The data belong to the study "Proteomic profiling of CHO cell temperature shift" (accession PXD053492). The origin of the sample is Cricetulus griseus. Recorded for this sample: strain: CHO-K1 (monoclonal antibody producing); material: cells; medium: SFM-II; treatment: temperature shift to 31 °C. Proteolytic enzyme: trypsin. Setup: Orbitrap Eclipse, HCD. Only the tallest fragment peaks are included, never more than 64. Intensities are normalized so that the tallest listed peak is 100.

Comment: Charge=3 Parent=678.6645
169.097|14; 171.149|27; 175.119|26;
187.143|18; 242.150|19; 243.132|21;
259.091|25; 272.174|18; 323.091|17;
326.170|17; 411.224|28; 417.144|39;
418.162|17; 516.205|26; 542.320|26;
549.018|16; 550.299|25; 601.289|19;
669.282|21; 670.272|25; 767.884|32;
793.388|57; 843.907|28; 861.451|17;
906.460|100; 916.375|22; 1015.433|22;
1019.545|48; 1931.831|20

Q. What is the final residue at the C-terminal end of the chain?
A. That is arginine (R).

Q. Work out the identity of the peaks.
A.
175.119: y1
550.299: y4
793.388: y6
906.460: y7
1019.545: y8
767.884: y13^2
259.091: b2
916.375: b8
1015.433: b9
242.150: int(IQ)
243.132: int(EI)
417.144: int(PGDM(ox))

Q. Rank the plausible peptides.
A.
1. EEIQPGDM(ox)VIIDQFIDR - 0.98